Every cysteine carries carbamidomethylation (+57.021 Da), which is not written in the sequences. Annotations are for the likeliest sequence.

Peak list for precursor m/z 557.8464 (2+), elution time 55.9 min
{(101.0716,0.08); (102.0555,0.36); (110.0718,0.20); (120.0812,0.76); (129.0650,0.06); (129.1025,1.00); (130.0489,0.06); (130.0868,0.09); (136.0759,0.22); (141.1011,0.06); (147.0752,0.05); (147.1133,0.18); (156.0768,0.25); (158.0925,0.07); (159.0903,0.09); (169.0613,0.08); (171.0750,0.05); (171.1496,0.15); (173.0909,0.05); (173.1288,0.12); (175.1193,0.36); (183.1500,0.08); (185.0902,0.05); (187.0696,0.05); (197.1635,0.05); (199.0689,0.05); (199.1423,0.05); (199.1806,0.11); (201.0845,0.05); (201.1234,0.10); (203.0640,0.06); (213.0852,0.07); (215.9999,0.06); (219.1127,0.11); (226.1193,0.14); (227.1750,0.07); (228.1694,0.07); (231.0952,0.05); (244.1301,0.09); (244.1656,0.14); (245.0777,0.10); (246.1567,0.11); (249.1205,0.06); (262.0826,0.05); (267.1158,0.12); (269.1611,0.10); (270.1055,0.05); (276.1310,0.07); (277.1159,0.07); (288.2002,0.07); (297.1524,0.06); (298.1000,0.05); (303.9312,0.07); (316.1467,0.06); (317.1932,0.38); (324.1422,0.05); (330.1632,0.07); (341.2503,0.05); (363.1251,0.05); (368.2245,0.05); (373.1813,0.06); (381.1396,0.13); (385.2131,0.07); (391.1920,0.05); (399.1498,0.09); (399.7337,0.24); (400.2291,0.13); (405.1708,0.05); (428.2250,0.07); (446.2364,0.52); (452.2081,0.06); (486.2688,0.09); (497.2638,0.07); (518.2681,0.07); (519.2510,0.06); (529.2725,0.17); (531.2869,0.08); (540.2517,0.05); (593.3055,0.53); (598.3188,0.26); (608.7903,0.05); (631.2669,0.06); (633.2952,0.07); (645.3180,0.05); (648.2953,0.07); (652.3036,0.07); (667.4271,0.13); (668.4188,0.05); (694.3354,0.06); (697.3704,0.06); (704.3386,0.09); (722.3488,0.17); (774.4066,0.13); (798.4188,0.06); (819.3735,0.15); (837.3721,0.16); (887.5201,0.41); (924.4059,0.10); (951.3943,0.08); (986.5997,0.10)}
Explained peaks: 147.1133 -> y1 +K; 887.5201 -> y8; 986.5997 -> y9 +V; 228.1694 -> b2 +KV; 341.2503 -> b3 +L; 129.1025 -> y1-H2O; 130.0868 -> y1-NH3; 101.0716 -> imm. Q
Match: KVLGLQDTIK (90%)
Formula: C50H91N13O15; Precursor error: +2.2 ppm; Matched intensity: 16%; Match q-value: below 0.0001; From protein: Paralemmin-1 (Palm, Q9Z0P4); Residues: 315-324; Measured neutral mass: 1113.678 Da; Residues the ladder does not order: G4-I9
Likely also present: DKFQETSDEFEAAR [z=3] - 175.1193 -> y1; 244.1301 -> b2; 246.1567 -> y2; 317.1932 -> y3; 446.2364 -> y4; 593.3055 -> y5; 648.2953 -> b5; 722.3488 -> y6; 837.3721 -> y7; 924.4059 -> y8

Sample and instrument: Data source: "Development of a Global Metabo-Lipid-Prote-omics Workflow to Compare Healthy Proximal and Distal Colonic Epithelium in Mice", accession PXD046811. Sample from Mus musculus. Proximal and distal colonic epithelium of healthy wild-type mice were compared using a combined metabolomics, lipidomics and proteomics workflow. Each colon region was sampled from four mice in three biopsies each. The proteomics data are label-free. Sample details: genotype: wild type; health: healthy. Proteins were cut into peptides with trypsin. Recorded with HCD fragmentation (instrument: Q Exactive HF-X).